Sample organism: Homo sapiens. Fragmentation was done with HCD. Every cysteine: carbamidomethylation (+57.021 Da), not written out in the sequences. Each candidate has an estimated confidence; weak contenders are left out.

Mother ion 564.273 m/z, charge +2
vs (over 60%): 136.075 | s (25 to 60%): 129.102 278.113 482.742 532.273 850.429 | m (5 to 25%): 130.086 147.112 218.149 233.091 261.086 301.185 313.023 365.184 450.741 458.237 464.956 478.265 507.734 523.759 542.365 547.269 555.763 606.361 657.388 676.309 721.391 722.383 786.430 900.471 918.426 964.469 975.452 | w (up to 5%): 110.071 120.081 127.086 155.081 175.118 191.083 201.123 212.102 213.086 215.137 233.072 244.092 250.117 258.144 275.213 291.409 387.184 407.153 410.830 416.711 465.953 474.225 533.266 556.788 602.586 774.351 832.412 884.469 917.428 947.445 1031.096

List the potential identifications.
YNEDKLM[Oxidation]AK (confident)

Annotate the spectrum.
y1	147.112
y2	218.149
y3	365.184
y4	478.265
y5	606.361
y6	721.391
y7	850.429
y8	964.469
y8^2+	482.742
b2	278.113
b3	407.153
y1-H2O	129.102
y1-NH3	130.086
y2-NH3	201.123
y3-CH4SO	301.185
y5-CH4SO	542.365
y6-CH4SO	657.388
y7-CH4SO	786.430
y7-H2O	832.412
y7-H2O^2+	416.711
y8-CH4SO	900.471
y8-NH3	947.445
y8-CH4SO^2+	450.741
y8-NH3^2+	474.225
b2-NH3	261.086
b8-CH4SO	917.428
a2	250.117
parent-CH4SO^2+	532.273
parent-NH3^2+	555.763
int(NE)	244.092
immonium Y	136.075

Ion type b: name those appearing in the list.
b2 and b3.

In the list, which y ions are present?
y1, y2, y3, y4, y5, y6, y7 and y8.